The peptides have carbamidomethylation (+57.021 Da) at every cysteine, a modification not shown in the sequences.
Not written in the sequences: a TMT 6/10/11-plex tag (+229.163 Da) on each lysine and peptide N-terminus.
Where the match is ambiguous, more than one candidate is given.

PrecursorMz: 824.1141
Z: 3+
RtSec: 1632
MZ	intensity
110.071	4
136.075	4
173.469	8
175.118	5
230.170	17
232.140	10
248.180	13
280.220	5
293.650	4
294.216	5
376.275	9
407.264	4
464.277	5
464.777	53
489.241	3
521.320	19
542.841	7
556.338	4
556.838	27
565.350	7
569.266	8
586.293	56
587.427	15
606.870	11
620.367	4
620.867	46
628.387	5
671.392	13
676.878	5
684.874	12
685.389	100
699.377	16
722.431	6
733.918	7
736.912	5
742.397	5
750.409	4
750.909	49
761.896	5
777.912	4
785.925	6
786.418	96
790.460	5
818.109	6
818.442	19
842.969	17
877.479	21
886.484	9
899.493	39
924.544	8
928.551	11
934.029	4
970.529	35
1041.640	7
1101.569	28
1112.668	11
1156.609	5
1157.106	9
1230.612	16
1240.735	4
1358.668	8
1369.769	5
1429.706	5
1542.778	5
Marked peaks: b(8)++ = 685.39, y(6)+ = 586.29, b(4)++ = 464.78, b(9)++ = 750.91, b(7)++ = 620.87, y(9)+ = 899.49, y(10)+ = 970.53, y(11)+ = 1101.57, b(6)++ = 556.84, b(12)-H2O++ = 877.48, b(5)++ = 521.32, p-NH3+++ = 818.44, tag ion = 230.17, b(11)++ = 842.97, y(7)+ = 699.38, y(12)+ = 1230.61, b(1)+ = 587.43, b(6)+ = 1112.67, b(4)+ = 928.55, y(2)+ = 232.14, b(12)++ = 886.48, y(6)-NH3+ = 569.27, y(13)+ = 1358.67, b(5)+ = 1041.64, p-H2O+++ = 818.11, b(1)++ = 294.22, b(8)+ = 1369.77, y(14)+ = 1429.71, b(8)-NH3++ = 676.88, b(9)-NH3++ = 742.40, y(15)+ = 1542.78, y(1)+ = 175.12, b(7)+ = 1240.74, y(6)++ = 293.65, b(13)-H2O++ = 934.03, b(3)++ = 407.26, b(10)-NH3++ = 777.91, y(5)+ = 489.24
Candidates, best first: {"KPEDLAQEMALSLPAGEGR": "99%"}
Formula: C101[13C]8H182N26[15N]2O34S
Calculated mass: 2469.3303 Da
Share of listed intensity explained: 72%
Cleavages seen: 15 of 18
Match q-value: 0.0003
Species: Chaetomium thermophilum

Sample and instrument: Sampled organism(s): Thermochaetoides thermophila. Sample conditions: strain: CGMCC 3.17990; material: mycelium; medium: CCM medium; time: 3 days growth; temperature: 30, 50 and 55 °C mixed in one TMT set; fraction: 18. Enzyme: trypsin. Instrument used: Q Exactive Plus. Fragmentation used: HCD.